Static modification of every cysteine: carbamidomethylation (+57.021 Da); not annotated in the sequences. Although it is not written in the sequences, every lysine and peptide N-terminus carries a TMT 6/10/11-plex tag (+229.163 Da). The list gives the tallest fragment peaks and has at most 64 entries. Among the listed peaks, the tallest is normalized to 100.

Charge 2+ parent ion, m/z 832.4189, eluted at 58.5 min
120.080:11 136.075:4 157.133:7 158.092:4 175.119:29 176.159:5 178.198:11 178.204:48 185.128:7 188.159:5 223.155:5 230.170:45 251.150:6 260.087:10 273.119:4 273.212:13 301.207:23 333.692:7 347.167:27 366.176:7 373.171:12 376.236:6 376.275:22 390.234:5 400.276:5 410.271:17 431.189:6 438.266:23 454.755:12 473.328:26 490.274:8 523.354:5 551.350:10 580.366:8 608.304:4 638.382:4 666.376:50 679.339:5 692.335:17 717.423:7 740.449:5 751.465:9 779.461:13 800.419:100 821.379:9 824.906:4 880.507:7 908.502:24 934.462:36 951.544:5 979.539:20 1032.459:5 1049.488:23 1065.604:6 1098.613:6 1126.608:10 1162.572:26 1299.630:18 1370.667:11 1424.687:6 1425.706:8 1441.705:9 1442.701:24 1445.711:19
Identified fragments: 175.119 y1 +R | 301.207 b1 +A | 438.266 b2 +H | 551.350 b3 +L | 666.376 b4 +D | 779.461 b5 +I | 908.502 b6 +E | 454.755 b6^2 | 979.539 b7 +A | 490.274 b7^2 | 1126.608 b8 +F | 158.092 y1-NH3 | 273.119 y2-NH3 | 692.335 y6-CH4SO | 821.379 y7-CH4SO | 934.462 y8-CH4SO | 1049.488 y9-CH4SO | 1162.572 y10-CH4SO | 1299.630 y11-CH4SO | 273.212 a1 | 410.271 a2 | 523.354 a3 | 638.382 a4 | 751.465 a5 | 880.507 a6 | 951.544 a7 | 1098.613 a8 | 800.419 precursor-CH4SO^2 | 366.176 int. HLD | 120.080 immonium F | 230.170 intact tag
Shortlist:
  AHLDIEAFTM(ox)DR, secure, 99%
Mods: oxidation on M10 | Mass error: -0.4 ppm | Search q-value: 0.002 | Protein match: Argininosuccinate synthase (Ass1, P16460) | Position in protein: 293-304

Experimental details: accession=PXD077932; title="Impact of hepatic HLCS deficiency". The sample comes from Mus musculus. Conditions of this sample: run type: fraction series; material: liver; genotype: Hlcs floxed; time: 24 h fasted; tmt mix: eGFP-injected control and iCre-injected Hlcs liver knockout; fraction: 14. Proteins were cut into peptides with trypsin. Instrument: Orbitrap Fusion Lumos (fragmentation by HCD).